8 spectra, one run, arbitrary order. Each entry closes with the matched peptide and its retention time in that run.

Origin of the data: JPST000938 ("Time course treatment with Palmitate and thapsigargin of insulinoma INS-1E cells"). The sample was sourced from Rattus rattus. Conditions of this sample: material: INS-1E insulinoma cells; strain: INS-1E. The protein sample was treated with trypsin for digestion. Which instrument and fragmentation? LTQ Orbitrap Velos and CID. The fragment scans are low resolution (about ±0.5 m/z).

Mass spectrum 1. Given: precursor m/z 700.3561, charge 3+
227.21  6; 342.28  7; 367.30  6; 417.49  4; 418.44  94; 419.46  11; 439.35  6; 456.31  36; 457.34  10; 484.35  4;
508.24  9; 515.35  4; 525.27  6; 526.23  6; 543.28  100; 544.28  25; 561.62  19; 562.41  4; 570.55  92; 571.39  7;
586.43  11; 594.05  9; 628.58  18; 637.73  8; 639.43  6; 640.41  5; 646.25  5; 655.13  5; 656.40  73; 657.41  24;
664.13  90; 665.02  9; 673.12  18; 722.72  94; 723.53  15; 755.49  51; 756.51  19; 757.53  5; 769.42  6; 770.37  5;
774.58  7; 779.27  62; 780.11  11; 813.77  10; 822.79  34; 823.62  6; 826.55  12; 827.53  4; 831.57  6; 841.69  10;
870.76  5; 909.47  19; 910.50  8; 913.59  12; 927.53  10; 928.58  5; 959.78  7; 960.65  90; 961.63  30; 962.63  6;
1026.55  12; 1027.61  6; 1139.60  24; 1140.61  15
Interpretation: (itraq8)-LPATSGEPESAVISNGEH
Confidence: 0.99
Other contenders: nothing close
Fragment matches:
342.28 → y3
418.44 → b1
419.46 → b1+i
439.35 → y4-NH3
456.31 → y4
515.35 → b2
525.27 → y5-H2O
526.23 → y5-NH3
543.28 → y5
544.28 → y5+i
561.62 → y11-H2O^2
570.55 → y11^2
586.43 → b3
594.05 → b9^2
628.58 → b10-H2O^2
639.43 → y6-NH3
656.40 → y6
657.41 → y6+i
673.12 → b11^2
722.72 → b12^2
755.49 → y7
756.51 → y7+i
774.58 → b5
779.27 → b13^2
813.77 → b14-H2O^2
822.79 → b14^2
826.55 → y8
827.53 → y8+i
831.57 → b6
841.69 → y17^2
870.76 → b15-H2O^2
913.59 → y9
960.65 → b7
961.63 → b7+i
1139.60 → y11
1140.61 → y11+i
RT: 42.8 min

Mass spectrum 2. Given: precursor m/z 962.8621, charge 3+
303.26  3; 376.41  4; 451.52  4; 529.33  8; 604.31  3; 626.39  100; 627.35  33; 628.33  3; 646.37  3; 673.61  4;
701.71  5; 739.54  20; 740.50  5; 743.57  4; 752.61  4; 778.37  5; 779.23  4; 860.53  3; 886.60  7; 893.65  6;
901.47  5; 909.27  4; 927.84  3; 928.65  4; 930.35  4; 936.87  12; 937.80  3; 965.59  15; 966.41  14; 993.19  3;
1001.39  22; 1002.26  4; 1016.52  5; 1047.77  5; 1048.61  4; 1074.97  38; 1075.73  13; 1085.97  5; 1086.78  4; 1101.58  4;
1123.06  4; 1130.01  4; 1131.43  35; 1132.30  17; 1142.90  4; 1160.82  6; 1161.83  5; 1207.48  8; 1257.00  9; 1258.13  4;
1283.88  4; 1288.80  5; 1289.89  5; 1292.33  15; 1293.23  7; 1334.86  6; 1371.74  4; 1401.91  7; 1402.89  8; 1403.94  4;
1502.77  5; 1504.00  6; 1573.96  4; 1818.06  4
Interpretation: (itraq8)-AALIM(ox)QVLQLTADQIAM(ox)LPPEQR
Confidence: 0.99
Other contenders: nothing close
Fragment matches:
303.26 → y2
376.41 → b1
529.33 → y4
626.39 → y5
627.35 → y5+i
673.61 → b4
739.54 → y6
740.50 → y6+i
886.60 → y7
909.27 → b14^2
965.59 → b15^2
1001.39 → b16^2
1047.77 → b7
1048.61 → b7+i
1074.97 → b17^2
1131.43 → b18^2
1160.82 → b8
1161.83 → b8+i
1283.88 → b21-H2O^2
1288.80 → b9
1289.89 → b9+i
1401.91 → b10
1573.96 → b12
RT: 75.8 min

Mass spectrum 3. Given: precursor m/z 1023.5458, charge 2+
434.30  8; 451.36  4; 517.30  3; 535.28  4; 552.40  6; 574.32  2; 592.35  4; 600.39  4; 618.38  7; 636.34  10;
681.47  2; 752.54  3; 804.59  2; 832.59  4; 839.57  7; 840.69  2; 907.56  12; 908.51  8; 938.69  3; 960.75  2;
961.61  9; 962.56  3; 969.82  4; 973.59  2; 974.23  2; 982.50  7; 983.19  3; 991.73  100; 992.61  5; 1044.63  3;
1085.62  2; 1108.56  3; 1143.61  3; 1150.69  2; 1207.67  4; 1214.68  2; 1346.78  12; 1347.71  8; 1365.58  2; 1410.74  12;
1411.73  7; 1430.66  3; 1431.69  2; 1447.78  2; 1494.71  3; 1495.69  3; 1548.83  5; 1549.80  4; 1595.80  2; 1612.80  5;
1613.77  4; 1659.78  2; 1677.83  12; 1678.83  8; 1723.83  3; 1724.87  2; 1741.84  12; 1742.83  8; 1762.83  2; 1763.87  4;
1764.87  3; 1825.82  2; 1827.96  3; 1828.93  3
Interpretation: (itraq8)-ETTPVEM(ox)VSAETK(itraq8)
Confidence: 0.99
Other contenders: nothing close
Fragment matches:
451.36 → y1
517.30 → b2-H2O
552.40 → y2
618.38 → b3-H2O
636.34 → b3
681.47 → y3
752.54 → y4
804.59 → a5
832.59 → b5
839.57 → y5
840.69 → y5+i
938.69 → y6
961.61 → b6
962.56 → b6+i
1085.62 → y7
1108.56 → b7
1207.67 → b8
1214.68 → y8
1410.74 → y10
1411.73 → y10+i
1612.80 → y12
1613.77 → y12+i
RT: 36.3 min

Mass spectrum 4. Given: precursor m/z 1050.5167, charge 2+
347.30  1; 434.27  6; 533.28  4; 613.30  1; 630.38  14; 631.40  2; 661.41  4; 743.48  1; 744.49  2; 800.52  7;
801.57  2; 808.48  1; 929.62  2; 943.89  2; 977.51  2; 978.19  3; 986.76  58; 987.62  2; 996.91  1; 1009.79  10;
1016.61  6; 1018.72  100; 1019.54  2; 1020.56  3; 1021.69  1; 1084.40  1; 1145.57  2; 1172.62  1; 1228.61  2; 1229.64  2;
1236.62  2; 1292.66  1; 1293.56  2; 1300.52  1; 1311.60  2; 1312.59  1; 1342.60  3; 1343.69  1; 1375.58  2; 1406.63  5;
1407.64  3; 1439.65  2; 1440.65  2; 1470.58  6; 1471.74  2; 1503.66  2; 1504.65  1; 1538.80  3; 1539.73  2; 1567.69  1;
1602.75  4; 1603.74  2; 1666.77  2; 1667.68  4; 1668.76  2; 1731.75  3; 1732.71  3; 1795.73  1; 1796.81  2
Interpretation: (itraq8)-EVQM(ox)M(ox)ESEGLPSVTAR
Confidence: 0.99
Other contenders: nothing close
Fragment matches:
434.27 → b1
630.38 → y6
631.40 → y6+i
661.41 → b3
743.48 → y7
800.52 → y8
801.57 → y8+i
808.48 → b4
1016.61 → y10
1145.57 → y11
1439.65 → y13
1440.65 → y13+i
1470.58 → b10
1471.74 → b10+i
RT: 39.5 min

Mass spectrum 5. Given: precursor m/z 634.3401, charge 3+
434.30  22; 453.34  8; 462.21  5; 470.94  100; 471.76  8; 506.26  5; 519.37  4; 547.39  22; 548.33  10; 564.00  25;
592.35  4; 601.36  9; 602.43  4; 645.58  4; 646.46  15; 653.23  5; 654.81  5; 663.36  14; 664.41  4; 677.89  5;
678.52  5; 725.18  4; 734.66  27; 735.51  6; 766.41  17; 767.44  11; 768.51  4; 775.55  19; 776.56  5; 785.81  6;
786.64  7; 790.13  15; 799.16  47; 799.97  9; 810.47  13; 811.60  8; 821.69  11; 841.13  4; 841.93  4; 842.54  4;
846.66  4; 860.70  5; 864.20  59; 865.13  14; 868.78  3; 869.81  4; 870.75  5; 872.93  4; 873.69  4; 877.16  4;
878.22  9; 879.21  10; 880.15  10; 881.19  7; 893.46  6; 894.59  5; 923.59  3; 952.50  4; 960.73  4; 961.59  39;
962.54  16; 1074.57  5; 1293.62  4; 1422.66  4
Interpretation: (itraq8)-ELVEADLFARYDR
Confidence: 0.99
Other contenders: nothing close
Fragment matches:
434.30 → b1
453.34 → y3
470.94 → y7^2
547.39 → b2
548.33 → b2+i
564.00 → y9^2
592.35 → y4-NH3
646.46 → b3
663.36 → y5-NH3
664.41 → y5-NH3+i
677.89 → y11^2
734.66 → y12^2
775.55 → b4
776.56 → b4+i
810.47 → y6-NH3
811.60 → y6-NH3+i
846.66 → b5
864.20 → b12^2
961.59 → b6
962.54 → b6+i
1074.57 → b7
RT: 53.2 min

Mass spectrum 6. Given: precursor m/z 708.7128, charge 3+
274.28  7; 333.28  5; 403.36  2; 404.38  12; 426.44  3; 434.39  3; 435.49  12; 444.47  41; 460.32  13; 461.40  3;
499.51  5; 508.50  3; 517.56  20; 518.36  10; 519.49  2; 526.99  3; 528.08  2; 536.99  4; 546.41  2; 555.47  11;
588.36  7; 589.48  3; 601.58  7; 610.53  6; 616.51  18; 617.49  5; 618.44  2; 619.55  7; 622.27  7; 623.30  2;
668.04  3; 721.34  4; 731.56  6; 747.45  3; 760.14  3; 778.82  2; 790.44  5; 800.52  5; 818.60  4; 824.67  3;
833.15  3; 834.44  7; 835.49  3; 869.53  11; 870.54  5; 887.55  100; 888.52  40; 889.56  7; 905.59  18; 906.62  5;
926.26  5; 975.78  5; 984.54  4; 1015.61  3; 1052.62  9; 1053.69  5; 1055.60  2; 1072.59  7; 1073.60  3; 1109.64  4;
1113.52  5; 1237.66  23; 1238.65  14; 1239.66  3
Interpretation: (itraq8)-VLVDSSFGQPTTQGEVR
Confidence: 0.99
Other contenders: nothing close
Fragment matches:
274.28 → y2
403.36 → y3
404.38 → b1
435.49 → y8-H2O^2
444.47 → y8^2
460.32 → y4
461.40 → y4+i
508.50 → y9^2
517.56 → b2
536.99 → y10^2
546.41 → b8-H2O^2
555.47 → b8^2
588.36 → y5
589.48 → y5+i
616.51 → b3
617.49 → b3+i
619.55 → b9^2
668.04 → b10^2
731.56 → b4
790.44 → y7
800.52 → b5-H2O
818.60 → b5
833.15 → b13^2
869.53 → y8-H2O
887.55 → y8
888.52 → y8+i
905.59 → b6
906.62 → b6+i
1015.61 → y9
1052.62 → b7
1053.69 → b7+i
1055.60 → y10-NH3
1072.59 → y10
1073.60 → y10+i
1109.64 → b8
1237.66 → b9
1238.65 → b9+i
RT: 47.7 min

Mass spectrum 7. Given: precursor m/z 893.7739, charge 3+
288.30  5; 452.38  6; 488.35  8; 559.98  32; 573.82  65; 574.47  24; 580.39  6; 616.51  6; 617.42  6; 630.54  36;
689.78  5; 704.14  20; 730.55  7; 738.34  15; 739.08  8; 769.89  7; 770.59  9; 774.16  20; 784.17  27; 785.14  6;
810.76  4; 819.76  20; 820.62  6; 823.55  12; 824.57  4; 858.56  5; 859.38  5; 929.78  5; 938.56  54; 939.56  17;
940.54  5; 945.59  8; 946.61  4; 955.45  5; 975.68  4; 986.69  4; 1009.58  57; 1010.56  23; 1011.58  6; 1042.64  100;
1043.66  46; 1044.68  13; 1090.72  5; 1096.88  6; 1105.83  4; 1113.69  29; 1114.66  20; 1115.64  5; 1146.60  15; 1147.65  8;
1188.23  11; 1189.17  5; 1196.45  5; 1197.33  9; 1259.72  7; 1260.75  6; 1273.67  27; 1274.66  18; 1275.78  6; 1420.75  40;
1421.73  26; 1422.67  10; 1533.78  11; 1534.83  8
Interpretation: (itraq8)-FQQDDAHIFC(cam)APSQLEAEIR
Confidence: 0.99
Other contenders: nothing close
Fragment matches:
288.30 → y2
452.38 → b1
488.35 → y4
573.82 → b7^2
580.39 → b2
617.42 → y5
630.54 → b8^2
704.14 → b9^2
730.55 → y6
784.17 → b10^2
819.76 → b11^2
823.55 → b4
824.57 → b4+i
858.56 → y7
938.56 → b5
939.56 → b5+i
945.59 → y8
946.61 → y8+i
975.68 → b14^2
986.69 → y17^2
1009.58 → b6
1010.56 → b6+i
1042.64 → y9
1043.66 → y9+i
1096.88 → b16^2
1113.69 → y10
1146.60 → b7
1147.65 → b7+i
1259.72 → b8
1260.75 → b8+i
1273.67 → y11
1274.66 → y11+i
1420.75 → y12
1421.73 → y12+i
1533.78 → y13
1534.83 → y13+i
RT: 54.6 min

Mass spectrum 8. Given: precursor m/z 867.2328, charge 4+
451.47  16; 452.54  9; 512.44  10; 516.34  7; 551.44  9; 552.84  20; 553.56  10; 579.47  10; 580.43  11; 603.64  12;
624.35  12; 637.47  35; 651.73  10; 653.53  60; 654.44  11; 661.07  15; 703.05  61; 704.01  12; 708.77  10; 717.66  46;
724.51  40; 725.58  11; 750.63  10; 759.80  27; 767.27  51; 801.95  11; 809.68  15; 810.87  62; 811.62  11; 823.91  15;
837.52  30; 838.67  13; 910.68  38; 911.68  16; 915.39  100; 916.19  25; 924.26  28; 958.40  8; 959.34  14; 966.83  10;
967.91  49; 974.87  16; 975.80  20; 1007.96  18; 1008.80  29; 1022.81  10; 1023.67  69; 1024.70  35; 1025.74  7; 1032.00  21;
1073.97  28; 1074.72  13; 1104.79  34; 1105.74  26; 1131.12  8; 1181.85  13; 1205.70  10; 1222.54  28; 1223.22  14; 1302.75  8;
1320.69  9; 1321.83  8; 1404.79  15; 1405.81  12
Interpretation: (itraq8)-FVC(cam)AQLPNAVLESISVIDTPGILSGEK(itraq8)
Confidence: 0.99
Other contenders: nothing close
Fragment matches:
451.47 → y1
551.44 → b2
580.43 → y2
603.64 → y9^2
637.47 → y3
653.53 → b9^2
661.07 → y10^2
703.05 → b10^2
717.66 → y11^2
724.51 → y4
725.58 → y4+i
767.27 → y12^2
810.87 → y13^2
837.52 → y5
838.67 → y5+i
910.68 → y15^2
915.39 → b14-H2O^2
924.26 → b14^2
958.40 → b15-H2O^2
967.91 → b15^2
1022.81 → y17-H2O^2
1023.67 → b6
1024.70 → b6+i
1032.00 → y17^2
1073.97 → b17^2
1104.79 → y8
1105.74 → y8+i
1131.12 → b18^2
1181.85 → b19^2
1205.70 → y9
1222.54 → y21^2
1302.75 → y10-H2O
1320.69 → y10
1321.83 → y10+i
1404.79 → b10
1405.81 → b10+i
RT: 72.1 min